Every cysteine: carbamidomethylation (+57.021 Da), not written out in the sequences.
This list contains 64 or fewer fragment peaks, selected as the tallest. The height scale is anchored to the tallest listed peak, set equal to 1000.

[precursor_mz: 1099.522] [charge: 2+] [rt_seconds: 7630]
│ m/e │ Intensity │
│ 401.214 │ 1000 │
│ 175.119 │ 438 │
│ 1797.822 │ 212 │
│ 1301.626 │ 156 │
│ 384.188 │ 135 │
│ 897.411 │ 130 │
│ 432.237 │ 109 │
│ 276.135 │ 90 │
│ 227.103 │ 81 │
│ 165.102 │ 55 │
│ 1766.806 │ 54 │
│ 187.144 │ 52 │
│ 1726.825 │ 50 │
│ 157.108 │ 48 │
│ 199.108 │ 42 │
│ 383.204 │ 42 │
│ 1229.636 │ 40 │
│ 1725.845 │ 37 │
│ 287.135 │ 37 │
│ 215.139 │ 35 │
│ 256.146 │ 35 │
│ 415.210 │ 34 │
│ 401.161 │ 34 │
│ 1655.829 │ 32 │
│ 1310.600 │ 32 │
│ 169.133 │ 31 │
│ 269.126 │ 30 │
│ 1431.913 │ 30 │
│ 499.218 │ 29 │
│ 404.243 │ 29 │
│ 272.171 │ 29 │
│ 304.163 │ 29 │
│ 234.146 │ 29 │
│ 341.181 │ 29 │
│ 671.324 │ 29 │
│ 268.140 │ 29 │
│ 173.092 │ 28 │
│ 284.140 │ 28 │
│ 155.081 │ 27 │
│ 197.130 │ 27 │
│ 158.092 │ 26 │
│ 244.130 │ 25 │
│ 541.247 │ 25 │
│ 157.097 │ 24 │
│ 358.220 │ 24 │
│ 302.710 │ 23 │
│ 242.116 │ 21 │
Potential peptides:
#1 FQRPWSSPVTDAFYDPER	very likely
Cleavages seen: 6 of 17 | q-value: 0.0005 | Protein's organism: Chlamydomonas reinhardtii | Measured neutral mass: 2197.029 Da
Peak annotations:
mz,ion
401.214,y3
175.119,y1
1797.822,b15
1301.626,b11
384.188,y3-NH3
897.411,y7
432.237,b3
276.135,b2
227.103,int PE
1766.806,y15
157.108,y1-H2O
199.108,int PE-CO
383.204,y3-H2O
287.135,y2-NH3
256.146,int PW-CO
415.210,b3-NH3
169.133,int PV-CO
499.218,y4-NH3
404.243,a3
304.163,y2
284.140,int PW
197.130,int PV
158.092,y1-NH3

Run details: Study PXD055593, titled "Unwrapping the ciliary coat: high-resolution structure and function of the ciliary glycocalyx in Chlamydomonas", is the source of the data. The biological source of the sample is Chlamydomonas reinhardtii. Experimental condition: strain: M32; genotype: wild type; material: isolated cilia. Digestion of the proteins employed trypsin. Spectra from Q Exactive HF, fragmentation method HCD.